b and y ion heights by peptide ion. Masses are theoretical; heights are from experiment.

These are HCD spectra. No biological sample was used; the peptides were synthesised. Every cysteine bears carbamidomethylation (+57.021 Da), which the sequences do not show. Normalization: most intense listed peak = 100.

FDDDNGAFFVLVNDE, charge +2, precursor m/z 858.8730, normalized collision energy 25
148.060 33 y1
263.087 48 y2
377.130 100 y3
378.130 10 b3
476.199 37 y4
589.283 61 y5
688.351 31 y6
735.258 16 b7
835.420 18 y7
882.326 19 b8
982.488 9 y8
1029.395 17 b9
1128.463 36 b10
1241.547 24 b11
1340.616 8 b12

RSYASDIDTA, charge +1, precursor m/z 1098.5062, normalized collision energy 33
244.140 2 b2
407.204 3 b3
478.241 2 b4
565.273 6 b5
680.300 96 b6
793.384 5 b7
908.411 100 b8
1009.458 6 b9

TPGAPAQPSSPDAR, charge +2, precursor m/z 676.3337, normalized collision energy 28
175.119 3 y1
199.108 11 b2
246.156 45 y2
256.129 18 b3
327.166 63 b4
365.180 2 y7 2+
424.219 2 b5
458.236 7 y4
495.256 7 b6
513.254 51 y10 2+
548.773 4 y11 2+
577.283 2 y12 2+
623.315 22 b7
625.810 33 y13 2+
632.300 3 y6
729.353 75 y7
857.411 12 y8
894.432 5 b10
928.448 7 y9
1025.501 100 y10
1106.511 13 b12
1153.560 12 y12

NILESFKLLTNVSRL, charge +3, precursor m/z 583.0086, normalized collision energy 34
132.102 4 y1
228.134 67 b2
288.203 4 y2
341.218 15 b3
345.201 3 y6 2+
375.235 23 y3
458.285 5 y8 2+
470.261 3 b4
474.303 16 y4
522.332 24 y9 2+
588.346 38 y5
595.866 11 y10 2+
639.382 31 y11 2+
689.394 89 y6
703.904 46 y12 2+
760.446 100 y13 2+
802.478 92 y7
816.988 2 y14 2+
915.562 88 y8
945.540 6 b8
1043.657 24 y9
1190.726 4 y10
1277.758 9 y11

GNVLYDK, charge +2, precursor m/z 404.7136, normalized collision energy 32
136.074 48 immonium Y
147.113 80 y1
172.072 78 b2
262.140 79 y2
271.140 13 b3
384.224 4 b4
425.203 100 y3
538.287 65 y4
637.356 28 y5

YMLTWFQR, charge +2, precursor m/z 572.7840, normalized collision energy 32
175.119 7 y1
295.111 38 b2
303.178 4 y2
318.666 2 y4 2+
408.195 4 b3
425.732 1 y6 2+
450.246 20 y3
509.243 2 b4
636.325 41 y4
737.373 70 y5
850.457 100 y6
981.497 16 y7

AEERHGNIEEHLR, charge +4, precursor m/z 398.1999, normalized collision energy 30
175.119 48 y1
201.087 19 b2
213.135 37 y3 2+
277.656 14 y4 2+
288.203 79 y2
312.148 10 b5 2+
340.659 6 b6 2+
342.177 6 y5 2+
368.856 2 y9 3+
397.681 55 b7 2+
398.719 22 y6 2+
420.890 10 y10 3+
425.262 70 y3
454.223 20 b8 2+
455.741 3 y7 2+
463.904 45 y11 3+
484.251 12 y8 2+
486.231 10 b4
506.918 34 y12 3+
518.744 22 b9 2+
552.781 7 y9 2+
554.305 88 y4
583.265 8 b10 2+
623.290 3 b5
630.831 4 y10 2+
680.311 3 b6
683.347 100 y5
794.354 13 b7
796.431 16 y6
910.474 7 y7
967.496 7 y8

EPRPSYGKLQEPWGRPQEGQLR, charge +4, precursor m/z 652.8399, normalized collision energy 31
175.119 5 y1
227.103 1 b2
383.204 2 b3
414.222 5 y7 2+
441.902 10 y11 3+
458.238 1 b8 2+
473.283 3 y4
514.780 8 b9 2+
520.783 5 y9 2+
565.297 2 y14 3+
567.289 1 b5
578.809 7 b10 2+
594.641 2 b15 3+
602.326 2 y5
607.995 1 y15 3+
613.823 9 y10 2+
626.992 2 b16 3+
627.003 2 y16 3+
643.330 7 b11 2+
662.349 100 y11 2+
681.357 1 y17 3+
726.871 25 y12 2+
730.352 4 b6
742.719 3 y19 3+
774.386 2 b20 3+
787.373 6 b7
790.900 29 y13 2+
827.437 9 y7
847.442 14 y14 2+
915.468 7 b8
1028.552 2 b9
1156.611 1 b10

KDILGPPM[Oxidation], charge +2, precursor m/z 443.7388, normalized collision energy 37
166.053 27 y1
235.652 1 b4 2+
244.129 22 b2
263.106 100 y2
264.163 1 b5 2+
312.689 1 b6 2+
357.213 24 b3
360.159 41 y3
361.216 1 b7 2+
417.180 19 y4
470.297 7 b4
527.319 58 b5
530.264 1 y5
624.372 8 b6
721.424 1 b7

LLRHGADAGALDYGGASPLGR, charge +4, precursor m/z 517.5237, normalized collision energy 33
175.119 9 y1
221.642 23 y4 2+
227.175 3 b2
232.140 5 y2
265.158 11 y5 2+
324.701 2 b6 2+
329.188 75 y7 2+
345.224 12 y3
359.205 2 b11 3+
382.214 7 b7 2+
417.733 10 b8 2+
439.230 3 y9 2+
442.277 87 y4
446.243 44 b9 2+
470.909 2 b14 3+
481.762 59 b10 2+
489.916 3 b15 3+
520.335 2 b4
529.309 46 y5
538.304 21 b11 2+
553.285 2 y11 2+
595.817 100 b12 2+
600.346 12 y6
614.306 3 y19 3+
652.833 3 y14 2+
657.368 26 y7
677.349 6 b13 2+
705.860 12 b14 2+
714.389 33 y8
734.371 18 b15 2+
763.421 7 b7
769.889 3 b16 2+
834.458 4 b8
877.453 4 y9
891.480 4 b9
962.517 9 b10
1190.628 5 b12

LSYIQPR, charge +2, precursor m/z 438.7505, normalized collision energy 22
175.119 1 y1
201.123 48 b2
257.161 1 y4 2+
272.172 20 y2
338.692 33 y5 2+
364.187 10 b3
382.208 5 y6 2+
400.230 40 y3
477.271 4 b4
513.314 48 y4
605.329 2 b5
676.378 100 y5
763.410 66 y6

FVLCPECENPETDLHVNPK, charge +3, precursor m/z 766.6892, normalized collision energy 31
147.113 22 y1
244.166 39 y2
247.144 100 b2
358.208 39 y3
360.228 26 b3
457.277 14 y4
462.251 7 y8 2+
520.259 10 b4
575.299 24 y10 2+
594.336 19 y5
707.420 13 y6
822.447 11 y7
841.378 5 y14 2+
889.904 59 y15 2+
923.495 18 y8
969.920 13 y16 2+
970.930 5 b16 2+
1052.537 22 y9
1149.590 62 y10
1263.633 15 y11
1392.675 9 y12
1552.706 6 y13

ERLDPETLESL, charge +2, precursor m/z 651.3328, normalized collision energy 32
132.102 42 y1
219.134 89 y2
286.151 2 b2
348.177 6 y3
370.682 2 b6 2+
399.235 2 b3
421.206 23 b7 2+
477.748 7 b8 2+
514.262 86 b4
542.269 8 b9 2+
585.786 5 b10 2+
740.357 41 b6
788.404 2 y7
841.405 85 b7
954.489 70 b8
1083.532 100 b9
1170.564 13 b10

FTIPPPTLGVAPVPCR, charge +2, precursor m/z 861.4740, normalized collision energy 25
175.119 1 y1
249.123 2 b2
362.207 1 b3
432.202 2 y3
459.260 1 b4
583.821 2 y11 2+
628.324 2 y5
632.348 6 y12 2+
680.874 100 y13 2+
699.361 2 y6
737.416 4 y14 2+
855.451 2 y8
867.497 1 b8
968.535 1 y9
1023.587 1 b10
1069.582 1 y10
1094.625 1 b11
1166.635 2 y11
1263.688 4 y12
1360.741 9 y13
1473.825 1 y14